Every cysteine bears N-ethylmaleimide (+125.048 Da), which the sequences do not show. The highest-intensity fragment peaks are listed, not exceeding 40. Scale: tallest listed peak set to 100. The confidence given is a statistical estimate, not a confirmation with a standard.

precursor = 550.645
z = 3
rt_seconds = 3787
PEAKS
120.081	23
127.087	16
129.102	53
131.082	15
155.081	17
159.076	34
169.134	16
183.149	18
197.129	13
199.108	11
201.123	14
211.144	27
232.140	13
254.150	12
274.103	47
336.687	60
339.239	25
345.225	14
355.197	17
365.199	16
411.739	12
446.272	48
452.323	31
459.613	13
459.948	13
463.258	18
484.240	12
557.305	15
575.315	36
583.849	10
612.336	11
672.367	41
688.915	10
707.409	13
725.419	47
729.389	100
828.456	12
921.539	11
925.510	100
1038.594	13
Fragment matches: 232.140 is y2 +GR, 345.225 is y3 +L, 446.272 is y4 +T, 575.315 is y5 +E, 672.367 is y6 +P, 336.687 is y6^2, 729.389 is y7 +G, 365.199 is y7^2, 828.456 is y8 +V, 925.510 is y9 +P, 463.258 is y9^2, 1038.594 is y10 +I, 583.849 is y11^2 +K, 688.915 is y13^2 +PI, 459.613 is y13^3, 159.076 is b2 +TG, 274.103 is b3 +D, 484.240 is b5 +PI, 612.336 is b6 +K, 725.419 is b7 +I, 411.739 is b8^2 +P, 921.539 is b9 +V, 557.305 is y5-H2O, 707.409 is b7-H2O, 131.082 is a2, 127.087 is int(GP-CO), 155.081 is int(GP), 169.134 is int(PV-CO), 183.149 is int(PI-CO), 197.129 is int(PV), 211.144 is int(PI), 254.150 is int(PVG), 339.239 is int(PIK), 452.323 is int(PIKI), 459.948 is y13^3 iso1
Proposed peptides:
#1 TGDPIKIPVGPETLGR (confidence 0.99)
Mods: none | Elemental formula: C73H124N20O23 | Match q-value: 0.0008 | Species: Caenorhabditis elegans | Cleavage: one end was not made by the enzyme | Order taken from the database: T1-G2, P4-I5, G15-R16

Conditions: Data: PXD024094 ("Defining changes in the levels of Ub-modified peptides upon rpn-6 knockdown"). Source species: Caenorhabditis elegans. Experimental condition: material: whole worms; genotype: wild type; time: day 5 of adulthood; extract: diGly (K-ε-GG) peptide enrichment; treatment: vector RNAi (control). The sample was digested using trypsin. Acquired on Q Exactive HF with HCD.